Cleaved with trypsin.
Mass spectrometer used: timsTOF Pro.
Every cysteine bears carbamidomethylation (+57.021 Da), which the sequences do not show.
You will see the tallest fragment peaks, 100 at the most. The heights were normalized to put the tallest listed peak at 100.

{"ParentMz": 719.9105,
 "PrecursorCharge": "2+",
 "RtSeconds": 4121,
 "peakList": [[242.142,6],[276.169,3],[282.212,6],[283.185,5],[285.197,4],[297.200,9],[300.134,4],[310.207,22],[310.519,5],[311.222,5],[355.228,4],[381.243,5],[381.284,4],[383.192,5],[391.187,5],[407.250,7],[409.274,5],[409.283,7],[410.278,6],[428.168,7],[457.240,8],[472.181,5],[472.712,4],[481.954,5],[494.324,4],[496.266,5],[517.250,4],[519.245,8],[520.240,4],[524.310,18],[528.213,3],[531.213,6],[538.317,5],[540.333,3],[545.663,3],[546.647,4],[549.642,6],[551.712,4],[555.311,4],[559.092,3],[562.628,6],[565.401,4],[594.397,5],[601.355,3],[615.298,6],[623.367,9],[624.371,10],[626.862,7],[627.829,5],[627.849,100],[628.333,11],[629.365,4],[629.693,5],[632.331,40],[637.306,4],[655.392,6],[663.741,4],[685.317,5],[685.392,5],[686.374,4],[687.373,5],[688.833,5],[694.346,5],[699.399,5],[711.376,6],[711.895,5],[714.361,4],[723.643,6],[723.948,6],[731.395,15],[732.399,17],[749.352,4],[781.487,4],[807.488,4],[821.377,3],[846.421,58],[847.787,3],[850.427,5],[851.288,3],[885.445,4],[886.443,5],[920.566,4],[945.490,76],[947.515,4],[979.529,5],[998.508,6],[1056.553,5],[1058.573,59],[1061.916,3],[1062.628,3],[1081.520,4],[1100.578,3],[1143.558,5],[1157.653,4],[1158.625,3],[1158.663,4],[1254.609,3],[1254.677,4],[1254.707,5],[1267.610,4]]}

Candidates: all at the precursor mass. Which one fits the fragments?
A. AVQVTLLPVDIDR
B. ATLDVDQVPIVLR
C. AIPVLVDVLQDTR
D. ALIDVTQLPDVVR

Answer: C
Matched b and y ions: 0 for A, 1 for B, 15 for C and 2 for D.

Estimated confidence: very strong, 99%
Ion assignments: y2 = 276.169 | int(IPV) = 310.207 | b4 = 381.243 | y3 = 391.187 | int(PVLV) = 409.274 | b5 = 494.324 | y4 = 519.245 | y5-NH3 = 615.298 | int(PVLVDV) = 623.367 | y11^2 = 627.849 | y5 = 632.331 | y6-NH3 = 714.361 | y6 = 731.395 | b8 = 807.488 | y7 = 846.421 | b9 = 920.566 | y8 = 945.490 | y9 = 1058.573 | y10 = 1157.653 | y10 M+1 = 1158.663 | y11 = 1254.707